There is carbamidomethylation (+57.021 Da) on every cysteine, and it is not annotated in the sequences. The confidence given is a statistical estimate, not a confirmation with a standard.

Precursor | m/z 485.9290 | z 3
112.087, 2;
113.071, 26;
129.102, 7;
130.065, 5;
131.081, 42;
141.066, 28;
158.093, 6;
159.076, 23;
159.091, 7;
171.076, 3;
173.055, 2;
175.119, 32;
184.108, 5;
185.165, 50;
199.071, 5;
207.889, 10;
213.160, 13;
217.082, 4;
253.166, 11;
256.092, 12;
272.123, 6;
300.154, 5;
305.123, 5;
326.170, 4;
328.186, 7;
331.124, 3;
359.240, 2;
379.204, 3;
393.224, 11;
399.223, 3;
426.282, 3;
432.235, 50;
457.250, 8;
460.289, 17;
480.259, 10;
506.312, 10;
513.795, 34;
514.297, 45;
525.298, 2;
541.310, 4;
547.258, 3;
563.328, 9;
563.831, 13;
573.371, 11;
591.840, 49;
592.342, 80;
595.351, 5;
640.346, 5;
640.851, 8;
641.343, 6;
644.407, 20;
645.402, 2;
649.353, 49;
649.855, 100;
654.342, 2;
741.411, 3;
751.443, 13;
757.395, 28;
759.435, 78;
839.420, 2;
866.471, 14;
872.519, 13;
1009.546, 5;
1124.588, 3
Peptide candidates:
- GTDGVLRPLDWAR, near certain, 99%
Molecular formula: C64H102N20O19
Precursor mass error: +1.5 ppm
Explained intensity: 48%
Cleavages seen: 9 of 12
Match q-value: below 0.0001
Source protein: Ribonucleoside-diphosphate reductase (RAM_14635, A0A9R0U8C9)
Protein positions: 134-146
Assignments: {"175.119": "y1", "432.235": "y3", "547.258": "y4", "757.395": "y6", "379.204": "y6^2+", "457.250": "y7^2+", "513.795": "y8^2+", "563.328": "y9^2+", "591.840": "y10^2+", "649.353": "y11^2+", "159.076": "b2", "331.124": "b4", "158.093": "y1-17", "1009.546": "y8-17", "640.346": "y11-18^2+", "141.066": "b2-18", "256.092": "b3-18", "131.081": "a2", "173.055": "internal DG", "185.165": "internal VL-28", "199.071": "internal TD-18", "213.160": "internal VL", "217.082": "internal TD", "272.123": "internal DGV", "326.170": "internal PLD", "426.282": "internal GVLR", "112.087": "immonium R-17", "159.091": "immonium W", "563.831": "y9^2+ 13C", "640.851": "y11-18^2+ 13C"}
Likely co-fragmented peptide: KPDIAEANILAFR (3+), giving y3 393.224, b5 525.298, b6 654.342, b8 839.420

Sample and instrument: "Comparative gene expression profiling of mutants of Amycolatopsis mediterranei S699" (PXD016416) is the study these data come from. The origin of the sample is Amycolatopsis mediterranei S699. Sample conditions: material: cells. Enzyme used for proteolysis: trypsin. Data were collected on Q Exactive.